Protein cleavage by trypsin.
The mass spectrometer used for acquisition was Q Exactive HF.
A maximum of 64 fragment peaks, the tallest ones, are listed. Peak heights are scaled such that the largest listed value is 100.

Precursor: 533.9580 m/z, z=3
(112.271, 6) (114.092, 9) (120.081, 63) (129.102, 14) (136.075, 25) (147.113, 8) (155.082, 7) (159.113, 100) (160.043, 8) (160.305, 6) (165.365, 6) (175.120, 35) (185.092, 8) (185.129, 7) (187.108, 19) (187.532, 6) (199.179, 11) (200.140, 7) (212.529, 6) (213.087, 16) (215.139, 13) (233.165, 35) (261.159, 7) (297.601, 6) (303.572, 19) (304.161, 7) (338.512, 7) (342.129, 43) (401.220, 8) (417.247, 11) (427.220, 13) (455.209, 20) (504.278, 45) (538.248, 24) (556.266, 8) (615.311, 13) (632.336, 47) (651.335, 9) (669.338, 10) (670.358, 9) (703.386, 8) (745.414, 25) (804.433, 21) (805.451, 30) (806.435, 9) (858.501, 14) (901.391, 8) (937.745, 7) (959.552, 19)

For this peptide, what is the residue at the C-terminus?
Arginine, R.

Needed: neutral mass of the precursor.
The calculation (m/z − 1.00728) × 3 returns 1598.852 Da.

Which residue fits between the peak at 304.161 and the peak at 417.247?
Gap of 113.086 observed, consistent with residue mass 113.084 for leucine or isoleucine (L/I).

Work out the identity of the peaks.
{"y1": 175.12, "y2": 304.16, "y3": 417.25, "y4": 504.28, "y5": 632.34, "y6": 745.41, "y7": 858.50, "y8": 959.55, "b2": 187.11, "y5-NH3": 615.31, "a2": 159.11, "internal-PDE": 342.13}

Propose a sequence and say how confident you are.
{"SVPDEITLLQSLER": "99%"}

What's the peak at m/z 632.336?
m/z 632.336, ion y5, the last 5 residues (QSLER), charge 1+.

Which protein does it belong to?
Leucine-rich repeat-containing protein 40 (LRRC40, A0A3Q1MRT9), residues 303 to 316.

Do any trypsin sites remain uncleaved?
None present.